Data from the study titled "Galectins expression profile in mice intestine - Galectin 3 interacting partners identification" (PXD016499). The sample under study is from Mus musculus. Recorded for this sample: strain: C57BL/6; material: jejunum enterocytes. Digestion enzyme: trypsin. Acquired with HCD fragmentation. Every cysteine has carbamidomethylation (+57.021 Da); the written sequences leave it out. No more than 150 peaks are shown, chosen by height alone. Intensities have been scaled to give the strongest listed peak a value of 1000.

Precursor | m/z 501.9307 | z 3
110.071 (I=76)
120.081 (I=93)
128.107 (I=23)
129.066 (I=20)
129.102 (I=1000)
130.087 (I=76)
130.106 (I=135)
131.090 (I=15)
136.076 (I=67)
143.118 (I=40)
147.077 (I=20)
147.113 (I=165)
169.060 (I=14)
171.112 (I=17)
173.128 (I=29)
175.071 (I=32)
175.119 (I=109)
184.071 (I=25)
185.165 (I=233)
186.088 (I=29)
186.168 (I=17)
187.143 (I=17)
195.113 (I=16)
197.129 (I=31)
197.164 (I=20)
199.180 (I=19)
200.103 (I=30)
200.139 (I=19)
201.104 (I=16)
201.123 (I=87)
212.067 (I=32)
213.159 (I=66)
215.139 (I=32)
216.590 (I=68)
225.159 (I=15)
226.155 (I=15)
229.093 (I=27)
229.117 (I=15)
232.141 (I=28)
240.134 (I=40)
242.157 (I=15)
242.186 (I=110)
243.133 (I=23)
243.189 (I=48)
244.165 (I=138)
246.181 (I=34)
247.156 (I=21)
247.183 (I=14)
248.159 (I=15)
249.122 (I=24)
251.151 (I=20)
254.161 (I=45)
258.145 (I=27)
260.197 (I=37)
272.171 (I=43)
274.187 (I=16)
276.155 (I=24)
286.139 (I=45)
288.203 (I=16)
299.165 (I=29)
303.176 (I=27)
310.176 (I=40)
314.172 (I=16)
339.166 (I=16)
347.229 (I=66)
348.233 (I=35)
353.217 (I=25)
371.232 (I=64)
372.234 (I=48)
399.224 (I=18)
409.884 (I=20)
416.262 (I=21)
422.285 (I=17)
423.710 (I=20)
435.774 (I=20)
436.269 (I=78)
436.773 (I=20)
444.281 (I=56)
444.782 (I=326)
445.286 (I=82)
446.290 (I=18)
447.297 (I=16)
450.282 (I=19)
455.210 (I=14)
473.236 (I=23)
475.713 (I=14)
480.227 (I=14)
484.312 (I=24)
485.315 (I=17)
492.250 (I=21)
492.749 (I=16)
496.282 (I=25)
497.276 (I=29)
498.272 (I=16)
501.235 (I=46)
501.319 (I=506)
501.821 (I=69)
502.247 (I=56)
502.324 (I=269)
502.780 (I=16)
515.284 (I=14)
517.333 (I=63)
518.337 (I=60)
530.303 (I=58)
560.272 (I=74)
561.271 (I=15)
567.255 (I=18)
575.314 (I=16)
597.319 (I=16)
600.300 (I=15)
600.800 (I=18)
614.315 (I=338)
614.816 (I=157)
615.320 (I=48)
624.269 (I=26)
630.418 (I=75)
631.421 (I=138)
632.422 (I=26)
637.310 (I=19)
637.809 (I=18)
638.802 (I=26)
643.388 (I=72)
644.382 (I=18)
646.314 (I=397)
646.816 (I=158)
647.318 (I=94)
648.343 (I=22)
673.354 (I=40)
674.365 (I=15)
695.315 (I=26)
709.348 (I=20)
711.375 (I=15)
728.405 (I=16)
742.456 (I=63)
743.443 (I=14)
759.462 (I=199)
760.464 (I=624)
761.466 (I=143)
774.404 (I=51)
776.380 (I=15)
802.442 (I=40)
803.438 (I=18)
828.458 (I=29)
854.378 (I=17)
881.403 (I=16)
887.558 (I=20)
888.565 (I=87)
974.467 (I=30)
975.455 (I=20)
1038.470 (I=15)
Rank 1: VIPRPVM(ox)AGSSSMR
Reliability: 90%
Modifications: oxidation on M7
Mass error: +0.3 ppm
Protein match: von Willebrand factor A domain-containing protein 5A (Vwa5a, Q99KC8)
Location: 607-620
Taxon: Mus musculus
Precursor neutral mass: 1502.770 Da
Residues the ladder does not order: V1-I2, P3-R4, P5-M7, S11-M13
Annotated peaks: {"175.119": "y1", "480.227": "y4", "567.255": "y5", "624.269": "y6", "695.315": "y7", "1038.470": "y10", "646.314": "y12^2", "213.159": "b2", "974.467": "y10-CH4SO", "614.315": "y12-CH4SO^2", "637.310": "y12-H2O^2", "185.165": "a2", "186.168": "a2 13C", "614.816": "y12-CH4SO^2 13C", "615.320": "y12-CH4SO^2 13C2", "637.809": "y12-H2O^2 13C", "646.816": "y12^2 13C", "647.318": "y12^2 13C2"}
Likely interfering peptide: SSGQLNLAGR, charge 2, m/z 501.77; its peaks: b2 175.071, y2 232.141, y3 303.176, y4 416.262, b5 473.236, y5 530.303, y6 643.388